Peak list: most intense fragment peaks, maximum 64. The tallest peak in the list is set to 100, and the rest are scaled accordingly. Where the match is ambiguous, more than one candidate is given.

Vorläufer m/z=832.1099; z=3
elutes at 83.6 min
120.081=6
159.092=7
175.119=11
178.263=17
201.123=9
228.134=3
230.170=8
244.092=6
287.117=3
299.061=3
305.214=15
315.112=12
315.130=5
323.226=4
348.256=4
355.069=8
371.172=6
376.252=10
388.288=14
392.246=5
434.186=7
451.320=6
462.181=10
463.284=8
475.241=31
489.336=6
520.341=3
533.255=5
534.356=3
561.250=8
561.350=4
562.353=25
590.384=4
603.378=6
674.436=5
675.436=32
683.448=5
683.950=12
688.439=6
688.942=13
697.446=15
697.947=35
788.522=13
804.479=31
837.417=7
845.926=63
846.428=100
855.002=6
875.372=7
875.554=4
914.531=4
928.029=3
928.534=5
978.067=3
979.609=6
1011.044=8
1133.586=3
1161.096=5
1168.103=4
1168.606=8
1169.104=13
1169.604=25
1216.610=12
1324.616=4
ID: [+304.2071]-AITVDPIRGNLYWTDWNR - 90%
Modifications: a TMTpro tag on the N-terminus | Formula: C108[13C]7H173N29[15N]2O31 | Calculated mass: 2493.3089 Da | Bonds covered: 7 of 17 | Precursor neutral mass: 2493.308 Da
Ion assignments: 159.092: imm. W, 175.119: y1, 305.214: tag ion, 348.256: a1, 376.252: b1, 475.241: y3, 489.336: b2, 590.384: b3, 804.479: b5, 837.417: y13-NH3 2+, 845.926: y13 2+, 846.428: y13 2+ isotope, 1324.616: y10

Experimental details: The sample was prepared from Mus musculus. The enzyme used for digestion was trypsin. Data were collected with HCD fragmentation on Orbitrap Fusion Lumos.